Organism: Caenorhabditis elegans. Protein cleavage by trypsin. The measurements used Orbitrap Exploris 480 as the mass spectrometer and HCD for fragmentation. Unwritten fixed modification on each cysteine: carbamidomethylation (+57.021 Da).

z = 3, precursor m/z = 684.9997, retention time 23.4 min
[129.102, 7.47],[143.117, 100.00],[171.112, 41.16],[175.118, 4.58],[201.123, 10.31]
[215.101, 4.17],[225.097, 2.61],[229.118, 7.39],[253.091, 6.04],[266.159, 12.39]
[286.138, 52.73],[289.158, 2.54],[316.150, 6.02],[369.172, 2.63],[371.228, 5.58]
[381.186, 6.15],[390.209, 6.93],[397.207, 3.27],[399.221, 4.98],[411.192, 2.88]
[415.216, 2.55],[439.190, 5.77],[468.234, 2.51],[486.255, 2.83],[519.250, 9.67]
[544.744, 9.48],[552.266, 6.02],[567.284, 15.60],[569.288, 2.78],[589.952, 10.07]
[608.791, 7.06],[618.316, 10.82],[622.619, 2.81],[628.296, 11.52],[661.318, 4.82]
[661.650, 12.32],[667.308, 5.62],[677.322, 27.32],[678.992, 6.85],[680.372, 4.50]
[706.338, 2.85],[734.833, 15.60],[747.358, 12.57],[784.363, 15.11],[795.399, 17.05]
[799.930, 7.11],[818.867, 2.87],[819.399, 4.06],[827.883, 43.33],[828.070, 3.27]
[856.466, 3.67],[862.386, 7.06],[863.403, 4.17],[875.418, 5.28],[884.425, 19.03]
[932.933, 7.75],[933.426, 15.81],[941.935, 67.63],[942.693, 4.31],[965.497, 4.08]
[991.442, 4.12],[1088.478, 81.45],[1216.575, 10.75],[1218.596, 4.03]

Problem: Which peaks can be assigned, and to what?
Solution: {"y1": 175.12, "y2": 289.16, "y3": 390.21, "y4": 519.25, "y5": 618.32, "y6": 747.36, "y7": 862.39, "y9": 1088.48, "y9++": 544.74, "y10": 1216.58, "y10++": 608.79, "y11++": 677.32, "y12++": 734.83, "y13++": 784.36, "y14++": 827.88, "y15++": 884.43, "y15+++": 589.95, "y16++": 941.94, "y16+++": 628.30, "y17+++": 661.32, "b2": 171.11, "b3": 286.14, "b4": 399.22, "b5": 486.26, "b9": 965.50, "y15-H2O++": 875.42, "y16-H2O++": 932.93, "y16-NH3++": 933.43, "b8-H2O": 819.40, "a2": 143.12, "a4": 371.23, "precursor-H2O+++": 678.99, "LS internal": 201.12, "VD internal": 215.10, "DH-CO internal": 225.10, "DL internal": 229.12, "DH internal": 253.09, "HK internal": 266.16, "DLS internal": 316.15, "DHK internal": 381.19, "VDLS internal": 415.22, "SVDH internal": 439.19}

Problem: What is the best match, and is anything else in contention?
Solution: AVDLSVDHKPEDEVETNR
Confidence: 0.99